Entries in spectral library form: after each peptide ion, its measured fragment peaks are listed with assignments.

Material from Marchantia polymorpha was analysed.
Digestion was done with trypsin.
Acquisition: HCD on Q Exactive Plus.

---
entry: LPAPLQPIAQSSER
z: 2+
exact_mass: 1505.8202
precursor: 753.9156
mz_array: [101.071, 102.055, 120.081, 122.082, 129.102, 130.086, 136.075, 141.092, 147.112, 159.076, 169.096, 169.133, 175.118, 183.149, 187.071, 190.053, 197.128, 201.123, 211.144, 215.138, 229.118, 240.134, 258.144, 264.169, 282.181, 284.163, 311.104, 339.203, 410.171, 410.232, 454.264, 475.201, 509.345, 526.331, 526.832, 543.315, 544.316, 566.275, 604.812, 613.328, 620.377, 648.847, 655.349, 677.320, 697.367, 735.348, 770.369, 841.525, 849.926, 887.457, 888.449, 902.420, 906.435, 983.519, 1015.507, 1051.643, 1052.658, 1067.067, 1096.610, 1128.586, 1195.657, 1225.643, 1248.775, 1296.668]
intensity_array: [19, 13, 21, 10, 46, 13, 34, 8, 23, 8, 12, 16, 29, 32, 14, 14, 12, 18, 39, 8, 22, 28, 16, 8, 32, 8, 19, 35, 10, 10, 9, 9, 10, 10, 23, 10, 13, 13, 8, 42, 21, 14, 8, 13, 15, 10, 10, 9, 10, 100, 18, 9, 10, 10, 18, 27, 32, 10, 12, 10, 10, 44, 16, 25]
label: ["imm(Q)", "imm(E)", null, null, null, null, null, null, null, null, null, null, "y(1)", "a(2)", null, null, null, null, "b(2)", null, null, null, null, "b(3)-H2O", "b(3)", null, null, "internal PLQ", null, null, null, null, null, null, null, null, null, null, "y(11)-NH3 2+", "y(11) 2+", "b(6)", "y(12) 2+", null, "y(6)", "y(13) 2+", null, null, null, null, "y(8)", null, null, null, null, "y(9)", null, null, null, null, "y(10)", null, "y(11)", null, null]
Estimated probability: 99%

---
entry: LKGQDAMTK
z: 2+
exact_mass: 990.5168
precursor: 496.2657
mz_array: [101.108, 110.072, 112.087, 115.087, 128.081, 129.094, 129.102, 130.087, 136.076, 147.112, 152.070, 157.109, 158.093, 170.990, 171.113, 175.119, 187.108, 197.165, 198.124, 216.135, 225.160, 232.141, 242.187, 248.160, 255.146, 271.153, 276.166, 276.195, 308.162, 326.172, 350.173, 367.204, 372.151, 379.203, 383.191, 391.195, 403.231, 427.196, 430.715, 431.211, 439.723, 439.783, 444.219, 450.240, 452.253, 478.265, 487.256, 487.744, 503.191, 530.312, 565.269, 600.310, 604.249, 617.327, 643.355, 693.321, 698.313, 715.335, 718.374, 732.340, 750.345, 775.394, 805.326, 878.441]
intensity_array: [1, 1, 2, 2, 1, 1, 100, 9, 3, 23, 14, 2, 2, 2, 4, 8, 1, 2, 2, 4, 1, 2, 6, 7, 4, 1, 48, 3, 4, 12, 5, 2, 1, 3, 11, 3, 2, 2, 1, 4, 26, 1, 4, 4, 2, 4, 3, 2, 1, 2, 3, 5, 2, 2, 2, 2, 3, 26, 2, 2, 45, 15, 1, 3]
label: ["imm(K)", null, null, null, null, null, "y(1)-H2O", "y(1)-NH3", null, "y(1)", null, null, null, null, null, null, null, null, null, null, "b(2)-NH3", null, "b(2)", "y(2)", null, null, null, null, null, null, null, null, "internal GQDA", "y(3)", null, null, null, null, "y(8)-H2O 2+", "y(8)-NH3 2+", "y(8) 2+", null, null, "y(4)", null, null, "precursor-H2O 2+", "precursor-NH3 2+", null, null, "y(5)", null, null, null, null, "y(6)", null, null, null, "y(7)-H2O", "y(7)", null, null, "y(8)"]
Estimated probability: 99%